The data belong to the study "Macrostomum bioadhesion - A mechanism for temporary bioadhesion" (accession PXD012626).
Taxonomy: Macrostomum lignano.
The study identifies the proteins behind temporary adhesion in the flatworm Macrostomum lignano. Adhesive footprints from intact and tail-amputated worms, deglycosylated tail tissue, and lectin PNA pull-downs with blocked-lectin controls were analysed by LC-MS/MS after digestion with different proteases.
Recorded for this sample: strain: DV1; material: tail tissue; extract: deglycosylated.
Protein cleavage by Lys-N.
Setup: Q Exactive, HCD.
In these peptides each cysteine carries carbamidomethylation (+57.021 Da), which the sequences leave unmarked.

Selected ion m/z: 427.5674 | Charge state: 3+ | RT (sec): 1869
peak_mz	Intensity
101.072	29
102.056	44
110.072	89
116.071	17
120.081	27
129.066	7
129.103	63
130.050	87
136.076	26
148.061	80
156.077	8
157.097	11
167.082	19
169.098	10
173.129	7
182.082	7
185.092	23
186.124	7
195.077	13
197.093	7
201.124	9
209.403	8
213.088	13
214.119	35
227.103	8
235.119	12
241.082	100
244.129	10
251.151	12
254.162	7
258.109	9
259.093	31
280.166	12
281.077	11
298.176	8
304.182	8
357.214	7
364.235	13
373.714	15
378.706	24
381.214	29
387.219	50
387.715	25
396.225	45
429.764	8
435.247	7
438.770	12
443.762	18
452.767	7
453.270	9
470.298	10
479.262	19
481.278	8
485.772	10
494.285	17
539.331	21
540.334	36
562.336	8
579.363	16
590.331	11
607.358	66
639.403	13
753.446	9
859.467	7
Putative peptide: KDLLHPSLTQE
Probability correct: 0.99
Alternative assignments: n/a
Modifications: none | Calculated mass: 1279.6772 Da | Precursor mass error: +2.5 ppm | Bond coverage: 7 of 10 | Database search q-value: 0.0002 | Observed mass: 1279.680 Da
Explained peaks: 101.072 [imm Q], 102.056 [imm E], 110.072 [imm H], 130.050 [y(1)-H2O], 148.061 [y(1)], 157.097 [PS-CO internal], 167.082 [PS-H2O internal], 173.129 [SL-CO internal], 185.092 [PS internal], 201.124 [SL internal], 227.103 [b(2)-NH3], 235.119 [HP internal], 244.129 [b(2)], 251.151 [LH internal], 258.109 [y(2)-H2O], 259.093 [y(2)-NH3], 280.166 [PSL-H2O internal], 298.176 [PSL internal], 304.182 [b(5)++], 357.214 [b(3)], 364.235 [LLH internal], 387.219 [b(7)-H2O++], 387.715 [b(7)-NH3++], 396.225 [b(7)++], 443.762 [b(8)-H2O++], 452.767 [b(8)++], 453.270 [b(4)-NH3], 470.298 [b(4)], 479.262 [DLLH internal], 494.285 [b(9)-H2O++], 579.363 [a(5)], 590.331 [b(5)-NH3], 607.358 [b(5)]